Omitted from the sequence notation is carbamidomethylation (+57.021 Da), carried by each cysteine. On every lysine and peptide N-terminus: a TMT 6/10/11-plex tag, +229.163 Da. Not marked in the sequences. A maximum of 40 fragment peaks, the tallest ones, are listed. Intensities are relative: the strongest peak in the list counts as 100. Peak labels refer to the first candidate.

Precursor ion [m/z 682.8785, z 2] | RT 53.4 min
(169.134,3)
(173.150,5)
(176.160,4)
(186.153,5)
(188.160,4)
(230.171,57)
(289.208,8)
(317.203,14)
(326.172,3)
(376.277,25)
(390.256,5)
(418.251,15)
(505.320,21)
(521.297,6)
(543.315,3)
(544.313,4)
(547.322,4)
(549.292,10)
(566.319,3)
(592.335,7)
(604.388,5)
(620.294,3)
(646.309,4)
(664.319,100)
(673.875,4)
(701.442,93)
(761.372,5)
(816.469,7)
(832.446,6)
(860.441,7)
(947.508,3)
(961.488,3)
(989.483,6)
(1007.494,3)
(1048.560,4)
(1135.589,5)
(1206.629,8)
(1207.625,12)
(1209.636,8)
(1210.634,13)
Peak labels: [(376.28, "y_1 +K"), (505.32, "y_2 +E"), (604.39, "y_3 +V"), (701.44, "y_4 +P"), (816.47, "y_5 +D"), (947.51, "y_6 +M"), (1048.56, "y_7 +T"), (317.20, "b_1 +S"), (418.25, "b_2 +T"), (549.29, "b_3 +M"), (664.32, "b_4 +D"), (761.37, "b_5 +P"), (860.44, "b_6 +V"), (989.48, "b_7 +E"), (646.31, "b_4-18"), (289.21, "a_1"), (390.26, "a_2"), (521.30, "a_3"), (832.45, "a_6"), (961.49, "a_7"), (673.88, "prec-18^2"), (326.17, "internal PVE"), (230.17, "cleaved tag")]
Top hit: STMDPVEK
How sure: 99%
Alternative assignments: none found
Monoisotopic mass: 1363.7423 Da | Mass error: +0.1 ppm | Matched intensity: 81% | Bonds covered: 7 of 7 | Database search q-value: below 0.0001 | Protein match: Heat shock 70 kDa protein cognate 4 (Hsc70-4, P11147) | Position in protein: 312-319 | Neutral mass: 1363.742 Da

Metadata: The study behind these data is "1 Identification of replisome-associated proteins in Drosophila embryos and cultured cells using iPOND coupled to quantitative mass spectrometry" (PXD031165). Organism: Drosophila melanogaster. Experimental condition: extract: iPOND streptavidin pull-down of EdU-labelled nascent chromatin; multiplexed conditions: EdU pulse and thymidine chase replicates. Proteolytic enzyme: trypsin. Ions fragmented via HCD.